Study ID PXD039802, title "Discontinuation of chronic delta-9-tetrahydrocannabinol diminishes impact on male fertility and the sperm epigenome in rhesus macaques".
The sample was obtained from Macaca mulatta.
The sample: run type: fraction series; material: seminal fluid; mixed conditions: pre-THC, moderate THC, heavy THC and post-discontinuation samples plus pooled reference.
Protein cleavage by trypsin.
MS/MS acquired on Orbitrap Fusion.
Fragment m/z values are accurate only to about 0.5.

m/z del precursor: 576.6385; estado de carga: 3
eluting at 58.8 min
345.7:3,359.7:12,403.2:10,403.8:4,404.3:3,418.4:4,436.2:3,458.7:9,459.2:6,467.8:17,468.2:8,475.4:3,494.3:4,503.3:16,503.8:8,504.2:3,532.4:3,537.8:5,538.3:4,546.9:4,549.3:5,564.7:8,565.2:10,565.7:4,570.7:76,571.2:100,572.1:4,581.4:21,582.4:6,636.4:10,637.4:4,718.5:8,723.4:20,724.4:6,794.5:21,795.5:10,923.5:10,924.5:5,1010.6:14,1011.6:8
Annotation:
precursor-H2O+++ 570.7
b2 581.4
y7 794.5
y6 723.4
b5++ 467.8
b6++ 503.3
y9 1010.6
b3++ 359.7
y8 923.5
y7 13C 795.5
y5 636.4
b4++ 403.2
b3 718.5
y9 13C 1011.6
y6 13C 724.4
b2 13C 582.4
b7-H2O++ 537.8
y4 549.3
y8 13C 924.5
y5 13C 637.4
b7++ 546.9
b1 418.4
y3 436.2
Proposed peptide: (tmtpro)-LYHSEASSINFR, almost certain
Modified residues: a TMTpro tag on the N-terminus
Theoretical neutral mass: 1726.8963 Da
Bond coverage: 9 of 11
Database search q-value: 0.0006
Measured neutral mass: 1726.894 Da